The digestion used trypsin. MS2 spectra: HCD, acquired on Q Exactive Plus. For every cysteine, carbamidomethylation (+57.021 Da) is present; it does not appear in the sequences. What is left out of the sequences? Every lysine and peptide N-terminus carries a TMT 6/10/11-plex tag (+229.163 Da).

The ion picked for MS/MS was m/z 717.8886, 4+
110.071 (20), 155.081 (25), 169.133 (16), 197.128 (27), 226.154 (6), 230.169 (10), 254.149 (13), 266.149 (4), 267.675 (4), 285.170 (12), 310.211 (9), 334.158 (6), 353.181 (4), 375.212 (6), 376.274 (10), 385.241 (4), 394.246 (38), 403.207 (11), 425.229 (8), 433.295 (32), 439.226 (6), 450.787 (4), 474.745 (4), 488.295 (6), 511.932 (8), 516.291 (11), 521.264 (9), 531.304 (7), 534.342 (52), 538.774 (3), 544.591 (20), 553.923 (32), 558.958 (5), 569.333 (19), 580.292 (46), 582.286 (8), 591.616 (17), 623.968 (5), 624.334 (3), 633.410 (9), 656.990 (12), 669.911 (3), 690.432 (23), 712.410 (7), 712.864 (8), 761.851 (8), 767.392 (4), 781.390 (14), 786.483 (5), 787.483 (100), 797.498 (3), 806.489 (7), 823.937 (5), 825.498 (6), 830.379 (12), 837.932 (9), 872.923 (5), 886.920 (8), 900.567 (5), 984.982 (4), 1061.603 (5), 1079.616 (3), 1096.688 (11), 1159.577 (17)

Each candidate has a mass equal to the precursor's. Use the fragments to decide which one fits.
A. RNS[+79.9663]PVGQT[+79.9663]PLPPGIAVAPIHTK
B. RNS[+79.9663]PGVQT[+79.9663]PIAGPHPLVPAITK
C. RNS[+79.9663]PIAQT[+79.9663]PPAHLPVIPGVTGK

Choose C, RNS[+79.9663]PIAQT[+79.9663]PPAHLPVIPGVTGK.

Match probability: 99%
Labelled peaks: [(376.274, "y1 +K"), (433.295, "y2 +G"), (534.342, "y3 +T"), (267.675, "y3^2"), (633.410, "y4 +V"), (690.432, "y5 +G"), (787.483, "y6 +P"), (394.246, "y6^2"), (900.567, "y7 +I"), (450.787, "y7^2"), (1096.688, "y9 +PV"), (806.489, "y14^2"), (334.158, "b3^2 +RNS[+79.9663]"), (439.226, "b5^2 +PI"), (474.745, "b6^2 +A"), (538.774, "b7^2 +Q"), (761.851, "b11^2"), (830.379, "b12^2 +H"), (553.923, "b12^3"), (886.920, "b13^2 +L"), (591.616, "b13^3"), (623.968, "b14^3 +P"), (984.982, "b15^2 +V"), (656.990, "b15^3"), (385.241, "y6-H2O^2"), (569.333, "b3-H3PO4"), (285.170, "b3-H3PO4^2"), (1159.577, "b8-H3PO4"), (580.292, "b8-H3PO4^2"), (712.864, "b11-H3PO4^2"), (781.390, "b12-H3PO4^2"), (837.932, "b13-H3PO4^2"), (155.081, "internal PG"), (169.133, "internal PV-CO"), (197.128, "internal PV"), (254.149, "internal PGV"), (266.149, "internal PPA"), (310.211, "internal LPV"), (403.207, "internal PPAH"), (516.291, "internal PPAHL"), (110.071, "imm. H"), (230.169, "intact tag")]